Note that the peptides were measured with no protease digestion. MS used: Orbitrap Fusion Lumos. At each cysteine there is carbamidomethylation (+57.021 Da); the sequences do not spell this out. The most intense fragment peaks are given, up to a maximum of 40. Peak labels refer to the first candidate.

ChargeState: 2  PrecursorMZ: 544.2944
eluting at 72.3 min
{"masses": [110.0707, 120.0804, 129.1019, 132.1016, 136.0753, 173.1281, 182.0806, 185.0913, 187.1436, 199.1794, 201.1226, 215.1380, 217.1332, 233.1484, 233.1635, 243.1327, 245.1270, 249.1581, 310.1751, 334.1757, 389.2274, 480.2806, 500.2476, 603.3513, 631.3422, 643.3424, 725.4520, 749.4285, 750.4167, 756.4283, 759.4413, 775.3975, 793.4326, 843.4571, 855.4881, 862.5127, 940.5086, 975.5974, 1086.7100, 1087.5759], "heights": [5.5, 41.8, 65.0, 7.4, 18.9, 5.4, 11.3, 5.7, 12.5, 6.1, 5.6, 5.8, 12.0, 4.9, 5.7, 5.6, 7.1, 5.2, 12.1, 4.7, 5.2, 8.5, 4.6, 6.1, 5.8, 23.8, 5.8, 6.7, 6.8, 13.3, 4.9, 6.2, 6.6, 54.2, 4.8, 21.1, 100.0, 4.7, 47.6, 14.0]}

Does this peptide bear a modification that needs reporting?
None to report.

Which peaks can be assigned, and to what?
182.0806 (y1), 310.1751 (y2), 480.2806 (y4), 643.3424 (y5), 756.4283 (y6), 843.4571 (y7), 940.5086 (y8), 245.1270 (b2), 217.1332 (a2), 1087.5759 (prec), 173.1281 (int SI-CO), 185.0913 (int PS), 201.1226 (int SI), 334.1757 (int IYG), 631.3422 (int PSIYGL), 120.0804 (imm. F), 136.0753 (imm. Y)

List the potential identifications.
FPSIYGLKY
How sure: 0.99
Alternative assignments: nothing close

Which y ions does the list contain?
y1, y2, y4, y5, y6, y7 and y8.

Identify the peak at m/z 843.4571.
m/z 843.4571 is assigned as y7, that is, the last 7 residues (SIYGLKY), charge 1+.